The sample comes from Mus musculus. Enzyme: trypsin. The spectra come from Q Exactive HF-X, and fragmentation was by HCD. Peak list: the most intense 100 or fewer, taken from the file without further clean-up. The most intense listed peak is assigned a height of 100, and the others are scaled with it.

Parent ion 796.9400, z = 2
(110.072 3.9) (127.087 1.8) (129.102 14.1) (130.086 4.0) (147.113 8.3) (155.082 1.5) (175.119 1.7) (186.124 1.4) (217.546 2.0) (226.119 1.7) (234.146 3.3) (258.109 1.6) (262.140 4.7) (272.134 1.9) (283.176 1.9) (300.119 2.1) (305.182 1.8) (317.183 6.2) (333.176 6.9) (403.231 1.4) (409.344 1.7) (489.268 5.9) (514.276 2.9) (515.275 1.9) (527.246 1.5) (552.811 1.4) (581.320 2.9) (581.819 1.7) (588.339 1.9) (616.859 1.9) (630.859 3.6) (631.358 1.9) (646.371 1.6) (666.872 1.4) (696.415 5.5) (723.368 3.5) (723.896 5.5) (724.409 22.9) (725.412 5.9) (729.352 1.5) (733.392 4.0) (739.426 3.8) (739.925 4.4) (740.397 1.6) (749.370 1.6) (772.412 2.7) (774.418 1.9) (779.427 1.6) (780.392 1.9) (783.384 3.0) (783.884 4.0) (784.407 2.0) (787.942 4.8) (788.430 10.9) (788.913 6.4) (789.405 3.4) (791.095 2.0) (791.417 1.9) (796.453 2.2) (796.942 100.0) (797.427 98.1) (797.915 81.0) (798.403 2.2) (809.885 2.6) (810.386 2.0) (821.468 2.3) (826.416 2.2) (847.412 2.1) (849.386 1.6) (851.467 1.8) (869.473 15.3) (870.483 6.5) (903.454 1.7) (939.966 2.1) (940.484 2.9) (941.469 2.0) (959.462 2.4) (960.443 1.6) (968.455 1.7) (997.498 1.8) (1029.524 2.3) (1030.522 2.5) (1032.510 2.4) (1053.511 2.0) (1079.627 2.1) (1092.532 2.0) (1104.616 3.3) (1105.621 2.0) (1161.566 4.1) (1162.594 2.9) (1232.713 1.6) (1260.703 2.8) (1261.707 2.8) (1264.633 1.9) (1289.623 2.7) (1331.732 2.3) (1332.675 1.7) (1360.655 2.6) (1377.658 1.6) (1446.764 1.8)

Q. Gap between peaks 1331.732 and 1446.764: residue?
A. They sit 115.032 apart, and that matches aspartate (D) (residue mass 115.027).

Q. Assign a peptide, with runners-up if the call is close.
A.
1. DRKNPLPPSVGVADK, firm

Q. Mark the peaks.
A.
y1-H2O 129.10
y1-NH3 130.09
y1 147.11
y2 262.14
b2 272.13
y3 333.18
y5 489.27
b4 514.28
b4+i 515.28
b10^2 552.81
b11^2 581.32
b11^2+i 581.82
y6 588.34
b12^2 630.86
b12^2+i 631.36
a6 696.42
b14^2 723.90
b6 724.41
b6+i 725.41
y14^2 739.43
y14^2+i 739.93
y8 772.41
precursor-H2O^2 787.94
precursor-NH3^2 788.43
precursor^2 796.94
b7 821.47
y9-H2O 851.47
y9 869.47
y9+i 870.48
y11 1079.63
b10 1104.62
b10+i 1105.62
a12 1232.71
b12 1260.70
b12+i 1261.71
b13 1331.73
b14 1446.76